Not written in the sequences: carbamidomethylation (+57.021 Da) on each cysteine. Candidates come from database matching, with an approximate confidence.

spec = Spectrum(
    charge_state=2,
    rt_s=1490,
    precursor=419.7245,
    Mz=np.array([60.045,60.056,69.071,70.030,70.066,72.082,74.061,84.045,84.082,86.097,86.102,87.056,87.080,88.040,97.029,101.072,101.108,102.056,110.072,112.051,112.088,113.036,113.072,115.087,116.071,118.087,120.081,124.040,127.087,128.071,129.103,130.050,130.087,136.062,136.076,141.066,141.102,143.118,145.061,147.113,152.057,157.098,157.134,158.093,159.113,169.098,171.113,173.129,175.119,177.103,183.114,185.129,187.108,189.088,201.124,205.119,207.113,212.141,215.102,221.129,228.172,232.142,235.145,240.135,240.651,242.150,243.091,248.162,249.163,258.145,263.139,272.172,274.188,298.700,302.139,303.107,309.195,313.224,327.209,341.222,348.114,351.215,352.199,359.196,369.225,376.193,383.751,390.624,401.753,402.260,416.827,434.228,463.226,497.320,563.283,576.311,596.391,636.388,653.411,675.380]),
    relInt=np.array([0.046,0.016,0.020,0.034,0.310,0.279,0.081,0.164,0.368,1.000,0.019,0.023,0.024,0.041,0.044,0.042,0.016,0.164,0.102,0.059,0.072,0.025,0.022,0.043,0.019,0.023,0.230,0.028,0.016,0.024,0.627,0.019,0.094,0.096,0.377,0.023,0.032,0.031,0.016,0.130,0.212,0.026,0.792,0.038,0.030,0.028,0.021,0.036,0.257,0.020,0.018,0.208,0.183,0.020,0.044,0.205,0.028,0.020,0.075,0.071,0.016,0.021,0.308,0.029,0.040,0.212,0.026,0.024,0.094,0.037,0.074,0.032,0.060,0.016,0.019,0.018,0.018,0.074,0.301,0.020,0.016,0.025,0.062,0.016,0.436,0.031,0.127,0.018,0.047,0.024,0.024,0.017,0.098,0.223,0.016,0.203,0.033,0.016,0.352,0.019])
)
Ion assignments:
175.119	y1
232.142	y2
376.193	y4
463.226	y5
576.311	y6
675.380	y7
263.139	b2
158.093	y1-NH3
235.145	a2
240.135	internal LSG-H2O
258.145	internal LSG
60.045	imm(S)
72.082	imm(V)
86.097	imm(L/I)
112.088	imm(R-NH3)
136.076	imm(Y)
Likeliest peptide: YVLSGSGR
Confidence in the match: 0.98
PTMs: none
Theoretical neutral mass: 837.4345 Da
Precursor error: -0.0 ppm
Intensity explained: 28%
Bond coverage: 6 of 7
Order not fixed by the main ion series: G5-S6
Another precursor seems to contribute: AIGVKPPR (2+, m/z 419.27): b2 185.129, b3 242.150, y2 272.172, y3 369.225, y4 497.320, y5 596.391, y6 653.411

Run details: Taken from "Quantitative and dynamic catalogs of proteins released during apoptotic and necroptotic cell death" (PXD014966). Organism(s): Homo sapiens. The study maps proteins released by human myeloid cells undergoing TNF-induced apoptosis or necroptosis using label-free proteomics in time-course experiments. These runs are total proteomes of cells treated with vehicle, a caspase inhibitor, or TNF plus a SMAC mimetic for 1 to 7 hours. Sample details: time: 3 h; method: label-free. Digested with trypsin. Ions fragmented via HCD.